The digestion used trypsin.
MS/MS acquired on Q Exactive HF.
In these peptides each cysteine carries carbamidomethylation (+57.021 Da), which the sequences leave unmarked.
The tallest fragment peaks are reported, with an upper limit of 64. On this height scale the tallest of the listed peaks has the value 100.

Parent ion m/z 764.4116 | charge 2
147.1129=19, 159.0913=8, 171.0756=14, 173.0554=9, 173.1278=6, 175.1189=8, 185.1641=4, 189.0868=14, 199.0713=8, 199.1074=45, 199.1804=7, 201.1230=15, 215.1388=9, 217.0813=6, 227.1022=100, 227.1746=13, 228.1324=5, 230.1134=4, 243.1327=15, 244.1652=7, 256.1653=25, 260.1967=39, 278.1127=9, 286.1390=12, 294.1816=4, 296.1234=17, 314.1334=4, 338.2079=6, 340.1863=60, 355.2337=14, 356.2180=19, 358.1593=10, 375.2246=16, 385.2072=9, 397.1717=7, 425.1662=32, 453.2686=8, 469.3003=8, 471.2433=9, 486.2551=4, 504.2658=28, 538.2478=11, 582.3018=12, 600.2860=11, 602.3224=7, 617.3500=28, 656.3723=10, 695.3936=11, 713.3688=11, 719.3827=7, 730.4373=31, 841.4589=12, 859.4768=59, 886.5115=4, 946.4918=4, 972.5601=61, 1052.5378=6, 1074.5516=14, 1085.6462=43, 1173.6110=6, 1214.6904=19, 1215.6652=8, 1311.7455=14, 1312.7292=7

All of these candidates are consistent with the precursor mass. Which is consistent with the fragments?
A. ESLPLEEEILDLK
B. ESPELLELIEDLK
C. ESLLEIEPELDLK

B. Compare the matched b and y ions: 8 for A, 14 for B and 7 for C.

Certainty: almost certain
Interpreted peaks: y1 at 147.1129; y2 at 260.1967; y3 at 375.2246; y4 at 504.2658; y5 at 617.3500; y6 at 730.4373; y7 at 859.4768; y8 at 972.5601; y9 at 1085.6462; y10 at 1214.6904; y11 at 1311.7455; y11++ at 656.3723; b2 at 217.0813; b3 at 314.1334; y4-H2O at 486.2551; y7-H2O at 841.4589; b2-H2O at 199.0713; b3-H2O at 296.1234; b4-H2O at 425.1662; b5-H2O at 538.2478; a2 at 189.0868; a3 at 286.1390; internal-PE-CO at 199.1074; internal-LL-CO at 199.1804; internal-EL-CO at 215.1388; internal-PE at 227.1022; internal-LL at 227.1746; internal-EL at 243.1327; internal-ELL-H2O at 338.2079; internal-PEL at 340.1863; internal-ELL at 356.2180; internal-IED at 358.1593; internal-PELL at 453.2686; internal-LLEL at 469.3003; internal-LIED at 471.2433; internal-PELLEL at 695.3936